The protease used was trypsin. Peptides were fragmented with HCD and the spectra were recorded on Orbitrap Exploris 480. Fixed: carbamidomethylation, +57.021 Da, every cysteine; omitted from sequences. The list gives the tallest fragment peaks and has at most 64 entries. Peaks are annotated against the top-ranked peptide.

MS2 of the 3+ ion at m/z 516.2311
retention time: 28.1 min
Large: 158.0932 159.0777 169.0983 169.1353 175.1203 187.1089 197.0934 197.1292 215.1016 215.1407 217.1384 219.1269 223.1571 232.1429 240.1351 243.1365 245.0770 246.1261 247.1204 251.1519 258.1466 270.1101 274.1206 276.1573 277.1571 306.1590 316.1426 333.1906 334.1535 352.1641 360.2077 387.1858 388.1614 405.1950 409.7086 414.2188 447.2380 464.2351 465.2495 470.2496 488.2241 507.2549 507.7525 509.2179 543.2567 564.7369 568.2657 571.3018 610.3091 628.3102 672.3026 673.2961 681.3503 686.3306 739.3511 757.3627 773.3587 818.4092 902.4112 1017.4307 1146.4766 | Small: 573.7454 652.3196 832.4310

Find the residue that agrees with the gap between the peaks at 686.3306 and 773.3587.
Measured gap 87.0281 versus residue mass 87.0320: a match to serine (S).

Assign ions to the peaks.
y1 +R: 175.1203
y3 +SA: 333.1906
y4 +H: 470.2496
y5 +T: 571.3018
y6 +D: 686.3306
y7 +S: 773.3587
y7^2+: 387.1858
y8 +E: 902.4112
y9 +D: 1017.4307
y9^2+: 509.2179
y10 +E: 1146.4766
y10^2+: 573.7454
b2 +GT: 159.0777
y1-NH3: 158.0932
y10-H2O^2+: 564.7369
b3-H2O: 270.1101

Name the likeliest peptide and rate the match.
{"GTELEDESDTHSAR": "90%"}